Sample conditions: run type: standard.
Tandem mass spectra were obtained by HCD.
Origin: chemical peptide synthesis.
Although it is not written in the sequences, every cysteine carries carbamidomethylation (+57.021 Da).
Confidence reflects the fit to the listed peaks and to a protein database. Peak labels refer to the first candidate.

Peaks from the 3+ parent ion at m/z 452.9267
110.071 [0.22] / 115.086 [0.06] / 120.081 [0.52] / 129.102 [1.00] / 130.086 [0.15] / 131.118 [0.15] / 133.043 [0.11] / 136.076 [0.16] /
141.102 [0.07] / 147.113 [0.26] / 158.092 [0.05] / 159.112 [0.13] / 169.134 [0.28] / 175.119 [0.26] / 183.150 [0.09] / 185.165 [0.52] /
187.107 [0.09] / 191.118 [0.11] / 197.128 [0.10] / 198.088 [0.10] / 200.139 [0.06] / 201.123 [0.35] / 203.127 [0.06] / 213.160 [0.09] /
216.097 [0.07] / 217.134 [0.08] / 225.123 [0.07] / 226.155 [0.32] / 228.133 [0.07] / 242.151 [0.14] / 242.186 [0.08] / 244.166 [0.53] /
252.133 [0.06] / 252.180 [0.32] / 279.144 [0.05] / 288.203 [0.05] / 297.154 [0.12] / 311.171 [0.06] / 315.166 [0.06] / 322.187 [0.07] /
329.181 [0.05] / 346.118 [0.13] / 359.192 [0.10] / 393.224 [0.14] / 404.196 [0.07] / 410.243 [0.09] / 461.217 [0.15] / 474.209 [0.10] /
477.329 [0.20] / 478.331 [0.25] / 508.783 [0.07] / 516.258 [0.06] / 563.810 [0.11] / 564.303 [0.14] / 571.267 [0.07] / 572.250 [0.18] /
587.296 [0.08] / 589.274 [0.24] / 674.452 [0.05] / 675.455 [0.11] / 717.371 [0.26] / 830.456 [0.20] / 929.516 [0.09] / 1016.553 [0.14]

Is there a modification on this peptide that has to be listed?
Modifications to report: none.

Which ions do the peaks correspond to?
y1-18 = 129.102, y1-17 = 130.086, Imm-C(cam) = 133.043, y1 = 147.113, a2 = 185.165, b2 = 213.160, y2-18 = 226.155, y2 = 244.166, internal QSV-18 = 297.154, internal LQS-18 = 311.171, internal QSV = 315.166, internal LQS = 329.181, internal QGC = 346.118, y6^2 = 359.192, y3 = 404.196, b4-18 = 410.243, y4 = 461.217, internal KQGC = 474.209, y9^2 = 508.783, y10-18^2 = 563.810, y10-17^2 = 564.303, y5-17 = 572.250, y5 = 589.274, y6 = 717.371, y7 = 830.456, y8 = 929.516, y9 = 1016.553

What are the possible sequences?
VLQSVLKQGCPK
How sure: 99%

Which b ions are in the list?
b2.